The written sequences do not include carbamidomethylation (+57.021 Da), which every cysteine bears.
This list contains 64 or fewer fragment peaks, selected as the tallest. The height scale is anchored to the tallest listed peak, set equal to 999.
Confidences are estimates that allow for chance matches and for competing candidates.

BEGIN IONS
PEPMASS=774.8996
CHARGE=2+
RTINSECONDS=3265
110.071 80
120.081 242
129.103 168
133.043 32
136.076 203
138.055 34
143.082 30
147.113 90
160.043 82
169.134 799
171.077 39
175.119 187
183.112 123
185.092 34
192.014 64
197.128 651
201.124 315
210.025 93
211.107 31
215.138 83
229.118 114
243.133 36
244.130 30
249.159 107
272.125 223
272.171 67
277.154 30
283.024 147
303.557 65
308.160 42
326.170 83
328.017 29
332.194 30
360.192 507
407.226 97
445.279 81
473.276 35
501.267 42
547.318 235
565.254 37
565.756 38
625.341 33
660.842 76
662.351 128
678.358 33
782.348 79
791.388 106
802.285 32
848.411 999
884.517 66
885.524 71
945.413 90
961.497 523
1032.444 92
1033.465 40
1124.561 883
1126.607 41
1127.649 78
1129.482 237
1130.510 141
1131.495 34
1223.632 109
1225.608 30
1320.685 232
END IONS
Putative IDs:
#1 EVPVYIGEDSTIAR	0.99
PTMs: none | Theoretical neutral mass: 1547.7831 Da | Error: +1.0 ppm | Explained intensity: 68% | Protein match: Synemin (SYNM, O15061) | Position in protein: 456-469 | Protein's organism: Homo sapiens | Order taken from the database: E1-V2, S10-A13
Assigned peaks:
* 136.076 = immonium Y
* 169.134 = int. VP-CO
* 175.119 = y1+
* 197.128 = int. VP
* 201.124 = a2+
* 211.107 = b2-H2O+
* 215.138 = int. TI
* 229.118 = b2+
* 249.159 = int. YI-CO
* 277.154 = int. YI
* 308.160 = b3-H2O+
* 326.170 = b3+
* 360.192 = int. PVY
* 407.226 = b4-H2O+
* 473.276 = int. PVYI
* 547.318 = y5+
* 660.842 = y12++
* 662.351 = y6+
* 791.388 = y7+
* 848.411 = y8+
* 961.497 = y9+
* 1124.561 = y10+
* 1223.632 = y11+
* 1320.685 = y12+

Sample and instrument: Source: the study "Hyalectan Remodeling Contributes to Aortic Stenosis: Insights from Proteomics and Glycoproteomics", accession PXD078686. The biological material was derived from Homo sapiens. Sample details: material: aortic valve leaflet; extract: 4 M guanidine hydrochloride extract (core matrisome), deglycosylated. The digesting enzyme was trypsin. Mass spectrometer Q Exactive HF, fragmentation HCD.